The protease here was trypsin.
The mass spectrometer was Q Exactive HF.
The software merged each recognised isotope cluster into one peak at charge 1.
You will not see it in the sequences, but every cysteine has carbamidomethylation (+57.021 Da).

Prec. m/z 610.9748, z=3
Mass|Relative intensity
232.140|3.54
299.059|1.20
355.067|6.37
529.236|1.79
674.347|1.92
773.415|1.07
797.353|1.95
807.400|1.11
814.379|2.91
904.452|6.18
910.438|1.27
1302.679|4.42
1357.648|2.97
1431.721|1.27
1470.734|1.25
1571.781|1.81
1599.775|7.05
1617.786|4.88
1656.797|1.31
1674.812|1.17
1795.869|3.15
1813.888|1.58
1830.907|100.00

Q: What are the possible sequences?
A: GRGEEERIPGFELEGR (confidence 0.99)

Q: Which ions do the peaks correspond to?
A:
232.140: y2
529.236: b5
797.353: b7-NH3
807.400: y7
814.379: b7
904.452: y8
910.438: b8-NH3
1302.679: y11
1357.648: b12
1431.721: y12
1470.734: b13
1571.781: a14
1599.775: b14
1617.786: y14
1656.797: b15
1830.907: p

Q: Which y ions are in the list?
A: y2, y7, y8, y11, y12 and y14.

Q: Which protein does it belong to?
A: NADH-quinone oxidoreductase subunit D (nuoD, A0A2K5AP99), residues 10 to 25.

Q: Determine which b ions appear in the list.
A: b5, b7, b12, b13, b14 and b15.

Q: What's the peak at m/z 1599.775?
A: That's b14 at m/z 1599.775, in other words the first 14 residues (GRGEEERIPGFELE), charge 1+.